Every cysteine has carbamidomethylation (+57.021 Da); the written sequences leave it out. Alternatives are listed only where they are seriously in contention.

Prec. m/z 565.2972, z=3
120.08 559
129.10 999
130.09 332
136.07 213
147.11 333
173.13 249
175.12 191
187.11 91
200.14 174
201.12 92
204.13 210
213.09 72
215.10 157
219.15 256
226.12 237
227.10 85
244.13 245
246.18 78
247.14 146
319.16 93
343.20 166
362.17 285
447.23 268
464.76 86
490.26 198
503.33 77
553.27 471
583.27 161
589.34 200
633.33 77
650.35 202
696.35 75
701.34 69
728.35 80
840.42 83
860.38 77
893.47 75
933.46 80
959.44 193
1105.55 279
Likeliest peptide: KDVFVPDDKQEFVK, near certain
Calculated mass: 1692.8723 Da; Share of listed intensity explained: 73%; Backbone bonds with an ion: 8 of 13; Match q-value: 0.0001; Source protein: Myosin-7 (MYH7, P12883); Residues: 35-48; Organism: Homo sapiens; Residues the ladder does not order: K1-D2, P6-D7, D8-K9, Q10-F12
Assignments: 129.10: y1-H2O, 120.08: imm. F, 553.27: y9^2+, 147.11: y1, 130.09: y1-NH3, 362.17: int(DVF), 1105.55: y9, 447.23: y7^2+, 219.15: int(VF-CO), 244.13: b2, 226.12: b2-H2O, 650.35: y5, 589.34: b5, 490.26: b4, 343.20: b3, 215.10: int(DV), 247.14: int(VF), 187.11: int(DV-CO), 227.10: b2-NH3, 246.18: y2, 633.33: y5-NH3, 893.47: y7, 213.09: int(PD)

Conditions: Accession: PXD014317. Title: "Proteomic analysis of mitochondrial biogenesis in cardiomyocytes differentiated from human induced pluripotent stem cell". Species in the dataset: Homo sapiens and Mus musculus. Sample details: material: iPSC-derived cardiomyocytes; time: day 115 of differentiation; extract: mitochondria-enriched protein extract. The sample was digested using trypsin. Instrument of acquisition: Q Exactive.